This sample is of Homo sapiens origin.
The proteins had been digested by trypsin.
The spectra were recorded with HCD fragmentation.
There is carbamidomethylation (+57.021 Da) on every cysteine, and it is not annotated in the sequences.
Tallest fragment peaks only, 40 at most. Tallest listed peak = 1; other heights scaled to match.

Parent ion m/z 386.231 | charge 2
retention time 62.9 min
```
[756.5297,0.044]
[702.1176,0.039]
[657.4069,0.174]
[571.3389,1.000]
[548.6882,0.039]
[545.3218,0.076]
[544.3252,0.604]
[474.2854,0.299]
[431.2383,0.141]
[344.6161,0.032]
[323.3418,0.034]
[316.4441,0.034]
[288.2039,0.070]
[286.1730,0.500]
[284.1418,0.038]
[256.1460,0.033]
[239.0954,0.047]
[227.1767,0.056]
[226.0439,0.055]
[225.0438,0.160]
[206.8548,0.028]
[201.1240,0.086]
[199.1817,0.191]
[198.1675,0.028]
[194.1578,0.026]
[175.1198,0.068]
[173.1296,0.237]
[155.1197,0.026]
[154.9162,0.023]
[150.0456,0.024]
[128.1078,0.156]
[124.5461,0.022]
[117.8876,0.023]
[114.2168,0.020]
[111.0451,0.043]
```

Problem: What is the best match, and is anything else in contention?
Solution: LSPWIR - fairly high

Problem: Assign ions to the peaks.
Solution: 571.3389 [y4], 286.1730 [y4 2+], 474.2854 [y3], 173.1296 [a2], 201.1240 [b2], 288.2039 [y2], 175.1198 [y1], 284.1418 [int. PW], 256.1460 [int. PW-CO]